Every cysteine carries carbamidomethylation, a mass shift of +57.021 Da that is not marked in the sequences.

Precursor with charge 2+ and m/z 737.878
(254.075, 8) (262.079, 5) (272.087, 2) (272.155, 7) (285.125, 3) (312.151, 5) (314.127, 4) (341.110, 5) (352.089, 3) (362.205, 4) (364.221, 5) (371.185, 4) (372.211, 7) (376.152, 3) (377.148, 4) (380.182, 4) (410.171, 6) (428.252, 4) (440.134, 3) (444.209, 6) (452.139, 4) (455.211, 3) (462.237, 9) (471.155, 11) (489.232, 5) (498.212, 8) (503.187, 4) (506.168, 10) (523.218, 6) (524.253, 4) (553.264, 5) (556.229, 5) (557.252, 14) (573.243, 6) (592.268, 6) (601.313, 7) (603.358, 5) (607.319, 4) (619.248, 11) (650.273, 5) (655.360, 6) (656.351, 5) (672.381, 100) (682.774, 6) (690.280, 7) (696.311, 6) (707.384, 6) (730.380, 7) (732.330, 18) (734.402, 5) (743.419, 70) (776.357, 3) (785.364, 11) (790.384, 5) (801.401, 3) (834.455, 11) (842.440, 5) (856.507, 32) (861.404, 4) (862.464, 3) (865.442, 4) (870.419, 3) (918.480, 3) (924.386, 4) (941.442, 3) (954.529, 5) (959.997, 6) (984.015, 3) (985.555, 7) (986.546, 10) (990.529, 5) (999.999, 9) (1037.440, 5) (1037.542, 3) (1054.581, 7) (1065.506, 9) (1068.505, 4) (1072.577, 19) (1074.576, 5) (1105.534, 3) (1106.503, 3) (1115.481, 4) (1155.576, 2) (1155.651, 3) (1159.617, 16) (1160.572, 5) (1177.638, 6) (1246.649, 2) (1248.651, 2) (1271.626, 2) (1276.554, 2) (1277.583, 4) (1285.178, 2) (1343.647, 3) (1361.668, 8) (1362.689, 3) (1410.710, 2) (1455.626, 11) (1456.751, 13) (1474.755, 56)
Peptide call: LN[+0.9840]SSSELAPITWR
Confidence: 99%
Modified residues: deamidation on N2
Elemental formula: C65H103N17O22
Monoisotopic mass: 1473.7464 Da
Intensity explained: 48%
Backbone bonds with an ion: 9 of 12
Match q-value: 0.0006
Species: Mus musculus
Precursor neutral mass: 1473.741 Da
Residues whose order the peaks leave open: P9-I10, T11-R13
Ion assignments:
| m/z | ion |
|---|---|
| 462.237 | y3 |
| 672.381 | y5 |
| 743.419 | y6 |
| 372.211 | y6 2+ |
| 856.507 | y7 |
| 985.555 | y8 |
| 1072.577 | y9 |
| 1159.617 | y10 |
| 1246.649 | y11 |
| 1361.668 | y12 |
| 619.248 | b6 |
| 732.330 | b7 |
| 655.360 | y5-NH3 |
| 1054.581 | y9-H2O |
| 1343.647 | y12-H2O |
| 785.364 | b8-H2O |
| 1474.755 | parent |

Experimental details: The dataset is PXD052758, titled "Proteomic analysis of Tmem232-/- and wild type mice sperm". Sample: Mus musculus. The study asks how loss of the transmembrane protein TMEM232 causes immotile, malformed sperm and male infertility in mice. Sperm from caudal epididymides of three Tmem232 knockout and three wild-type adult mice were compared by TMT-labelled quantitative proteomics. Conditions of this sample: material: sperm from caudal epididymis; time: 8 weeks old; multiplexed genotypes: Tmem232 knockout and wild type. Digestion of the proteins employed trypsin. Instrument for these spectra: timsTOF Pro. The software merged each recognised isotope cluster into one peak at charge 1.